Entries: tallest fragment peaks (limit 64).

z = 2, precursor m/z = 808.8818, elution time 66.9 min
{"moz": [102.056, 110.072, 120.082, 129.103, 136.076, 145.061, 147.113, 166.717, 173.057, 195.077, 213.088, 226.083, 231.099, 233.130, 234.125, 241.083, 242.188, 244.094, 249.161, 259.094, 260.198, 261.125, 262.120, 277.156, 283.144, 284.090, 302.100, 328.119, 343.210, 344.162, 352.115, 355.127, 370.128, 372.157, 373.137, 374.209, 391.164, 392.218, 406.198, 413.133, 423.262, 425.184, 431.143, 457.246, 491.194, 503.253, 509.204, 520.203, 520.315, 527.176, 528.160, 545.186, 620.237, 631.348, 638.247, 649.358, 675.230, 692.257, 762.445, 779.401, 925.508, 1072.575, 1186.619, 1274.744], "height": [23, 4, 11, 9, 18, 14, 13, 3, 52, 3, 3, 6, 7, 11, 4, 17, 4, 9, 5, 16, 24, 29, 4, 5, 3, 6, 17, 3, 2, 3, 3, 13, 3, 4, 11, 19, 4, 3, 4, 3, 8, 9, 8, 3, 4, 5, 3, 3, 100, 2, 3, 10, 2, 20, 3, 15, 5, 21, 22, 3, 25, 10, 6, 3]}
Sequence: (+43.01)-EEENFYLEPYLK (confidence 99%)
Modifications: carbamylation on the N-terminus
Chemical formula: C75H105N15O25
Monoisotopic mass: 1615.7406 Da
Precursor error: +5.2 ppm
Share of listed intensity explained: 92%
From protein: Cytochrome b-c1 complex subunit 7 (UQCRB, P14927)
Protein's organism: Homo sapiens
Explained peaks: 102.056 imm. E, 120.082 imm. F, 129.103 y1-H2O, 136.076 imm. Y, 145.061 a1, 147.113 y1, 173.057 b1, 226.083 internal-EN-H2O, 231.099 internal-EE-CO, 233.130 internal-PY-CO, 234.125 internal-NF-CO, 241.083 internal-EE-H2O, 242.188 y2-H2O, 244.094 internal-EN, 249.161 internal-YL-CO, 259.094 internal-EE, 260.198 y2, 261.125 internal-PY, 262.120 internal-NF, 277.156 internal-YL, 284.090 b2-H2O, 302.100 b2, 355.127 internal-EEN-H2O, 373.137 internal-EEN, 374.209 internal-PYL, 391.164 internal-ENF, 406.198 internal-YLE, 413.133 b3-H2O, 423.262 y3, 425.184 internal-NFY, 431.143 b3, 503.253 internal-YLEP, 520.203 internal-EENF, 520.315 y4, 527.176 b4-H2O, 528.160 b4-NH3, 545.186 b4, 631.348 y5-H2O, 649.358 y5, 675.230 b5-NH3, 692.257 b5, 762.445 y6, 925.508 y7, 1072.575 y8, 1186.619 y9

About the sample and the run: The sample was prepared from Homo sapiens. Conditions of this sample: clinical group: histologically normal; time: adult; material: heart; extract: basic reversed-phase peptide fractionation; method: basic reversed-phase fractionation, LTQ Orbitrap Velos; fraction: 15. Spectra were acquired by HCD fragmentation.